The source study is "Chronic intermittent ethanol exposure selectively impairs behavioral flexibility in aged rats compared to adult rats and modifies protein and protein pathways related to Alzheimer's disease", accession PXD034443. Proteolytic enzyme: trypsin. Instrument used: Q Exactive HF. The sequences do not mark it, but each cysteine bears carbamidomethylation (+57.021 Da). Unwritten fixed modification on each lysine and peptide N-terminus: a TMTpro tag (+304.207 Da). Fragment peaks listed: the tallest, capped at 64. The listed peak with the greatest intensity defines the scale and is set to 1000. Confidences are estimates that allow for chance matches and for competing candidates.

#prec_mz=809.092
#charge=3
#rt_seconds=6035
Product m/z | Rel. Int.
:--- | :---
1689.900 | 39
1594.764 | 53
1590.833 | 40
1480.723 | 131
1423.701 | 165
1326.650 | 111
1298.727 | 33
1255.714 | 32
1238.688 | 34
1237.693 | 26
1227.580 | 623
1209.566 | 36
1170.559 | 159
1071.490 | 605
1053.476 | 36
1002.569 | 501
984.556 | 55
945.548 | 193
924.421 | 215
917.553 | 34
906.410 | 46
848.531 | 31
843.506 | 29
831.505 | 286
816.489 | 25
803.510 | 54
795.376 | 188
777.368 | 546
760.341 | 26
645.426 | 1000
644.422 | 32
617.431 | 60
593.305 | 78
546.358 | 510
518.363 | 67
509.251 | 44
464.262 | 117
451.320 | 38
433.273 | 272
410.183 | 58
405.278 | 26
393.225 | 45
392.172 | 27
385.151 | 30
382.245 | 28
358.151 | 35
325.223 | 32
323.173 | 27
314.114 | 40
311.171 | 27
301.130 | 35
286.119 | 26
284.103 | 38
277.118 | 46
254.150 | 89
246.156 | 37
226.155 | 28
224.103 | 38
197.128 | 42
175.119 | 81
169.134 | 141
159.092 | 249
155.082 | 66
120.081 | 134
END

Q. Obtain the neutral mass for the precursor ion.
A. 2424.254 Da [(m/z − 1.00728) × 3].

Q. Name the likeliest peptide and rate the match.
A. QIVWNGPVGVFEW(ox)EAFAR (strong)

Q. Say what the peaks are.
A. 645.426 is b3, 1227.580 is y10, 1071.490 is y8, 777.368 is y6-H2O, 546.358 is b2, 1002.569 is b6, 831.505 is b4, 433.273 is b1, 159.092 is imm W, 924.421 is y7, 945.548 is b5, 795.376 is y6, 1423.701 is y12, 1170.559 is y9, 169.134 is int. PV-CO, 120.081 is imm F, 1480.723 is y13, 464.262 is y4, 1326.650 is y11, 254.150 is int. GPV, 175.119 is y1, 593.305 is y5, 518.363 is a2, 155.082 is int. GP, 617.431 is a3, 984.556 is b6-H2O, 803.510 is a4, 1594.764 is y14, 906.410 is y7-H2O, 277.118 is int. FE, 393.225 is y3, 197.128 is int. PV, 246.156 is y2, 1053.476 is y8-H2O, 1209.566 is y10-H2O, 358.151 is int. WNG, 301.130 is int. WN, 1238.688 is b9-NH3, 917.553 is a5, 1255.714 is b9, 311.171 is int. GPVG, 405.278 is a1, 1237.693 is b9-H2O

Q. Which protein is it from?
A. Phosphoglycerate kinase 1 (Pgk1, P16617), residues 333 to 350.

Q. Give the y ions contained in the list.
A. y1, y2, y3, y4, y5, y6, y7, y8, y9, y10, y11, y12, y13 and y14.